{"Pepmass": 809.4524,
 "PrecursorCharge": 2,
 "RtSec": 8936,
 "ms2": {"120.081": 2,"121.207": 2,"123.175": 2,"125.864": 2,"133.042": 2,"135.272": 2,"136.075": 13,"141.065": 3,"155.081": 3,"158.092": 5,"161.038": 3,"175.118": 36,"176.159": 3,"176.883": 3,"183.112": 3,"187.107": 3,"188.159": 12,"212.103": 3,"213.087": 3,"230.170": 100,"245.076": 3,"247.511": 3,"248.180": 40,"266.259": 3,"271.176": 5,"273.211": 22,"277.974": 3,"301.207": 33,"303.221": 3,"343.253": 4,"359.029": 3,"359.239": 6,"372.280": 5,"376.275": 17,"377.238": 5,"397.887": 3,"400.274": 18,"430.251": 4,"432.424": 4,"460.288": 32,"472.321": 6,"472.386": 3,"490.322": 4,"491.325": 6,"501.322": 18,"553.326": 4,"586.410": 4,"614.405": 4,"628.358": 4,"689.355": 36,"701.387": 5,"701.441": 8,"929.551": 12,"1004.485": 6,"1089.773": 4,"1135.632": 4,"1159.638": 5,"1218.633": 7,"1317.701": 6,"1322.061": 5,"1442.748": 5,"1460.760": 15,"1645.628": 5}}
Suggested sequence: (tmt)-AVTLSLDGGDTAIR (high)
PTMs: a TMT 6/10/11-plex tag on the N-terminus | Elemental formula: C66[13C]4H121N18[15N]O24 | Calculated monoisotopic mass: 1616.8936 Da | Explained intensity: 61% | Bond coverage: 9 of 13 | Source protein: Mucin-5B (MUC5B, Q9HC84) | Species: Homo sapiens
Labelled peaks: y1 175.118; y3 359.239; y4 460.288; y7 689.355; y10 1004.485; y12 1218.633; y13 1317.701; b1 301.207; b2 400.274; b3 501.322; b4 614.405; b5 701.441; b7 929.551; y1-NH3 158.092; y2-NH3 271.176; a1 273.211; a2 372.280; a4 586.410; cleaved tag 230.170

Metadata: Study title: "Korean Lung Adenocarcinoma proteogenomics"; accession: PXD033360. Organism(s): Homo sapiens. Recorded for this sample: material: lung tissue; clinical group: never-smoker lung adenocarcinoma without EGFR or ALK alteration; extract: tryptic peptides, high-pH reversed-phase fraction, global proteome; fraction: 18. Digestion was done with trypsin. Acquisition: HCD on Q Exactive.